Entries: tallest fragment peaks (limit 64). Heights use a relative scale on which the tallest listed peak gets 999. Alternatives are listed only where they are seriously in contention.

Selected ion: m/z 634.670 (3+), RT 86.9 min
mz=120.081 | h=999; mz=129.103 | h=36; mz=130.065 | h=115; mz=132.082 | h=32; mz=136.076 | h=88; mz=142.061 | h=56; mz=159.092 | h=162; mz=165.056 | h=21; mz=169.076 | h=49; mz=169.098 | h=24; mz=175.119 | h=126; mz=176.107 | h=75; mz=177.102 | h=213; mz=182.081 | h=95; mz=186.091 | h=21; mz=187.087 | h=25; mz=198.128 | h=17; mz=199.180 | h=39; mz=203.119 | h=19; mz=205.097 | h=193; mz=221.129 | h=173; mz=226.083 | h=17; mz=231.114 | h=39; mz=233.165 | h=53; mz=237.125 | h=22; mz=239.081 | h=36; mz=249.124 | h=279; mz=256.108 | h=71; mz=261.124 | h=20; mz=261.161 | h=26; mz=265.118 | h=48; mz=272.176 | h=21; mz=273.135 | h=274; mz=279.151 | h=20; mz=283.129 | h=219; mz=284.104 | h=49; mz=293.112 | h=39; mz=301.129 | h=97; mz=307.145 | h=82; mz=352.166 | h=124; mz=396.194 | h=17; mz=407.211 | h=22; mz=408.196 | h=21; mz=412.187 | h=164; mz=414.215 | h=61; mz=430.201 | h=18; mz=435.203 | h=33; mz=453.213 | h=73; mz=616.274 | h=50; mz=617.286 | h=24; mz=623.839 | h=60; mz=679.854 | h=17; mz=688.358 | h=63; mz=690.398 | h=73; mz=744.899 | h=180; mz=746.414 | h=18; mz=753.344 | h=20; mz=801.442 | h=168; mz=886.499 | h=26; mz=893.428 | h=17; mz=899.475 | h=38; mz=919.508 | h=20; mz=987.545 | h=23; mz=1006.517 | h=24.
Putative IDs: {"NWILENQTGRPSFIAR": "90%"}
Molecular formula: C85H132N26O24 | Calculated mass: 1900.9908 Da | Intensity explained: 46% | Cleavages seen: 6 of 15 | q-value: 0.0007 | Observed mass: 1900.988 Da
Matched peaks: 175.119: y1; 690.398: y6; 623.839: y11(2+); 688.358: y12(2+); 744.899: y13(2+); 801.442: y14(2+); 301.129: b2; 414.215: b3; 886.499: y8-17; 987.545: y9-17; 284.104: b2-17; 273.135: a2; 233.165: int(FI-28); 261.161: int(FI); 120.081: imm F; 159.092: imm W

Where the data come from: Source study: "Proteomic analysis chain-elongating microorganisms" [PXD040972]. Sample conditions: organism: Clostridium kluyveri-dominated enrichment culture; material: cell pellet; medium: mineral medium. Digested with trypsin. These are HCD spectra acquired on Q Exactive.